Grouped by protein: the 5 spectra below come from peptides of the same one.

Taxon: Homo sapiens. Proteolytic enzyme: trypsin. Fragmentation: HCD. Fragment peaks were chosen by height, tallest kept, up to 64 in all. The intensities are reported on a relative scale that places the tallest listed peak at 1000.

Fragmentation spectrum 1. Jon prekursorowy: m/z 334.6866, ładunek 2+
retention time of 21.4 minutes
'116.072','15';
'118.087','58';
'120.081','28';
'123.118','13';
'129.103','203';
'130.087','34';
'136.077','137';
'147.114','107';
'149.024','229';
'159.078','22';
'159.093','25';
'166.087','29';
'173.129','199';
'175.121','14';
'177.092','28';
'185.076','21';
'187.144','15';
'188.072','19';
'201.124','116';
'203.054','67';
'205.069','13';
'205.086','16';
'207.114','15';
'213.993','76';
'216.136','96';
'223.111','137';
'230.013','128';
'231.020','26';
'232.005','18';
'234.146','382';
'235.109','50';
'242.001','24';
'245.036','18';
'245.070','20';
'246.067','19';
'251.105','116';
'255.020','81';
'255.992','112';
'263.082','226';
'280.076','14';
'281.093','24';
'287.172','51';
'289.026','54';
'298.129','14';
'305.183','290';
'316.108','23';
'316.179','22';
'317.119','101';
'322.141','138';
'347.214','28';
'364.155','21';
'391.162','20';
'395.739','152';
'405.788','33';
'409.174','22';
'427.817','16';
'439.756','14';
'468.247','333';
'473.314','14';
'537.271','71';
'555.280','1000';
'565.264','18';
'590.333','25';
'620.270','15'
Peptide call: ISYASK - 0.99
Fragment ions:
147.114,y1
234.146,y2
305.183,y3
468.247,y4
555.280,y5
201.124,b2
129.103,y1-H2O
130.087,y1-NH3
216.136,y2-H2O
287.172,y3-H2O
537.271,y5-H2O
173.129,a2
159.078,AS internal
207.114,YA-CO internal
223.111,SY-CO internal
235.109,YA internal
251.105,SY internal
322.141,SYA internal
409.174,SYAS internal
136.077,Y immonium

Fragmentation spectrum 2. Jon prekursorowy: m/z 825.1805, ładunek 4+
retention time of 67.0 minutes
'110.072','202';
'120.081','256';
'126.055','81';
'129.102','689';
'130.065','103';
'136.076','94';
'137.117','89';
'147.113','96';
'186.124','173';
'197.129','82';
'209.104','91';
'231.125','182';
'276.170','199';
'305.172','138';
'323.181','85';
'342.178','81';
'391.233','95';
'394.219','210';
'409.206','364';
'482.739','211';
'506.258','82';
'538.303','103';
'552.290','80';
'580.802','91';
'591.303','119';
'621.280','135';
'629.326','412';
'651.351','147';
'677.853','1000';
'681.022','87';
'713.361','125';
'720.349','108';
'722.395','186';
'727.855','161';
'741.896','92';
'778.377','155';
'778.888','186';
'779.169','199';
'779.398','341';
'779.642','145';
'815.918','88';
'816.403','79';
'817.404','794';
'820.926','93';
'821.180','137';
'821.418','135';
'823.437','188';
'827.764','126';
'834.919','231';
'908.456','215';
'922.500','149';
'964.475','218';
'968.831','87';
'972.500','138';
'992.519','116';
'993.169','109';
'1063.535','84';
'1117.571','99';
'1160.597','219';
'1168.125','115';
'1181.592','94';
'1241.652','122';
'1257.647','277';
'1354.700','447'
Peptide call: GKHASAVASKEDSWTLFKPPPVFPVDNSSAK - 0.99
Fragment ions:
147.113,y1
506.258,y5
621.280,y6
720.349,y7
817.404,y8
409.206,y8++
964.475,y9
482.739,y9++
1063.535,y10
1160.597,y11
580.802,y11++
1257.647,y12
629.326,y12++
1354.700,y13
677.853,y13++
741.896,y14++
922.500,y17++
968.831,y27+++
992.519,y28+++
186.124,b2
323.181,b3
394.219,b4
552.290,b6
651.351,b7
722.395,b8
1181.592,b12
591.303,b12++
727.855,b14++
778.377,b15++
834.919,b16++
908.456,b17++
972.500,b18++
681.022,b19+++
827.764,b23+++
129.102,y1-H2O
305.172,b3-H2O
820.926,parent-NH3++++
197.129,PV internal
209.104,HA internal
276.170,FK internal
391.233,PPPV internal
538.303,PPPVF internal
110.072,H immonium
120.081,F immonium
821.180,parent-NH3++++ 13C

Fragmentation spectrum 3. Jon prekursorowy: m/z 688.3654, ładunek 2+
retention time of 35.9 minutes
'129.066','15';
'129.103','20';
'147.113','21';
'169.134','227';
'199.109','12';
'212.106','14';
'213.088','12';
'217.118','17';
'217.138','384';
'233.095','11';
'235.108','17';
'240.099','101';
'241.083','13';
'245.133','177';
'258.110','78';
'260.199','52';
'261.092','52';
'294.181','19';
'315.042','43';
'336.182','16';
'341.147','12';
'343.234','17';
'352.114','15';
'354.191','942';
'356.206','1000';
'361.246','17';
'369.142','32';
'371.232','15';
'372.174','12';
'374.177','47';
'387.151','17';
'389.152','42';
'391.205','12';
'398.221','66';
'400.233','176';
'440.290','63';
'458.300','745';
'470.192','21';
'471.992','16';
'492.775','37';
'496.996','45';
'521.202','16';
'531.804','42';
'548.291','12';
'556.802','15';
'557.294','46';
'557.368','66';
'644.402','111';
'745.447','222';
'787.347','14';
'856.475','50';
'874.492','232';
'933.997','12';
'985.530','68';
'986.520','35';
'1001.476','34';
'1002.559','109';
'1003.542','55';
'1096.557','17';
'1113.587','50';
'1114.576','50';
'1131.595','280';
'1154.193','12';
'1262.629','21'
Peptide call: IMQ(+0.98)QETSVPTLK - 0.90; or IMQQ(+0.98)ETSVPTLK - 0.05
Fragment ions, assuming the first:
147.113,y1
260.199,y2
361.246,y3
458.300,y4
557.368,y5
644.402,y6
745.447,y7
874.492,y8
1002.559,y9
1131.595,y10
1262.629,y11
245.133,b2
374.177,b3
129.103,y1-H2O
343.234,y3-H2O
440.290,y4-H2O
856.475,y8-H2O
985.530,y9-NH3
492.775,y9-H2O++
1113.587,y10-H2O
1114.576,y10-NH3
557.294,y10-H2O++
217.138,a2
199.109,PT internal
233.095,MQ(+0.98)-CO internal
258.110,Q(+0.98)Q internal
261.092,MQ(+0.98) internal
369.142,Q(+0.98)QE-H2O internal
387.151,Q(+0.98)QE internal
389.152,MQ(+0.98)Q internal

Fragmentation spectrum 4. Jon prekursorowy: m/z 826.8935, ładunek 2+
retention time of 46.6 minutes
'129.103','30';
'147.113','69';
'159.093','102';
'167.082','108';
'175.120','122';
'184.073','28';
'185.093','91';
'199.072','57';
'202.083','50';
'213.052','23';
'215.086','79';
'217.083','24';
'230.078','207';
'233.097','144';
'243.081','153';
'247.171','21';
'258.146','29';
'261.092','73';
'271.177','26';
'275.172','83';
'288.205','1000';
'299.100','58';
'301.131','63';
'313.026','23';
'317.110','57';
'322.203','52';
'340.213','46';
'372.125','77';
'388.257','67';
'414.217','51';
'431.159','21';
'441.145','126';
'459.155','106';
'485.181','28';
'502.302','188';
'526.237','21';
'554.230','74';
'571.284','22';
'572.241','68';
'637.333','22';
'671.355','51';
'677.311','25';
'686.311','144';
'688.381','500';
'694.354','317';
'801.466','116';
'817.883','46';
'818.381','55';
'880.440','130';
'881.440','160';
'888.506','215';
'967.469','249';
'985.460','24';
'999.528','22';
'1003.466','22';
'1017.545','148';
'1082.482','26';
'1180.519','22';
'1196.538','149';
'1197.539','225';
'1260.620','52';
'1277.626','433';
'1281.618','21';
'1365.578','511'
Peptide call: GLERN(+0.98)DSWGSFDLR - 0.99
Fragment ions:
175.120,y1
288.205,y2
637.333,y5
694.354,y6
880.440,y7
967.469,y8
1082.482,y9
1197.539,y10
677.311,y11++
571.284,b5
686.311,b6
1365.578,b12
271.177,y2-NH3
817.883,parent-H2O++
818.381,parent-NH3++
159.093,W immonium

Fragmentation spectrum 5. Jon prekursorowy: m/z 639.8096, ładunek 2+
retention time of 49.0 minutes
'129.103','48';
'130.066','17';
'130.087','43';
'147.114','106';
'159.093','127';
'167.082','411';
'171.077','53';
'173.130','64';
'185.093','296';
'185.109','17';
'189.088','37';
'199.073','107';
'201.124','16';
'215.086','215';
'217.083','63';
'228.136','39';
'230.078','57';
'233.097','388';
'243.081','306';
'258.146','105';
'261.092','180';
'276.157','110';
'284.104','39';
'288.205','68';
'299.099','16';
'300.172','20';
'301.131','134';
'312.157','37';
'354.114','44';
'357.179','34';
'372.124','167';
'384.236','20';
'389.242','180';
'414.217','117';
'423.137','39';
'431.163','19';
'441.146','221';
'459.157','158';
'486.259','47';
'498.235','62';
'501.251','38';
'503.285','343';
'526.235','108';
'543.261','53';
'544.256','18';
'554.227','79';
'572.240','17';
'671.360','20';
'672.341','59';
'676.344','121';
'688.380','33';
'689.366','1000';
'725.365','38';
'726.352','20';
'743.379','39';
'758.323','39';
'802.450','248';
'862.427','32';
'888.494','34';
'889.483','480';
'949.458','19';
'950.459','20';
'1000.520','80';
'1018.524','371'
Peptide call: EMESIWNLQ(+0.98)K - 0.99
Fragment ions:
147.114,y1
276.157,y2
389.242,y3
503.285,y4
689.366,y5
802.450,y6
889.483,y7
1018.524,y8
261.092,b2
129.103,y1-H2O
130.087,y1-NH3
258.146,y2-H2O
486.259,y4-NH3
672.341,y5-NH3
1000.520,y8-H2O
501.251,y8-NH3++
243.081,b2-H2O
372.124,b3-H2O
459.157,b4-H2O
572.240,b5-H2O
758.323,b6-H2O
233.097,a2
173.130,SI-CO internal
189.088,ES-CO internal
199.073,ES-H2O internal
201.124,SI internal
217.083,ES internal
228.136,NL internal
300.172,IW internal
301.131,WN internal
357.179,NLQ(+0.98) internal
414.217,IWN internal
543.261,WNLQ(+0.98) internal
159.093,W immonium

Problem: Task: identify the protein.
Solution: FMR1-interacting protein NUFIP2 (NUFIP2, Q7Z417).

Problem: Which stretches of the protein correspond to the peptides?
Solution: IMQQETSVPTLK (244-255), GKHASAVASKEDSWTLFKPPPVFPVDNSSAK (321-351), ISYASK (356-361), GLERNDSWGSFDLR (646-659), EMESIWNLQK (668-677).

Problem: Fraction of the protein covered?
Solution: 73 out of 695 residues (11%).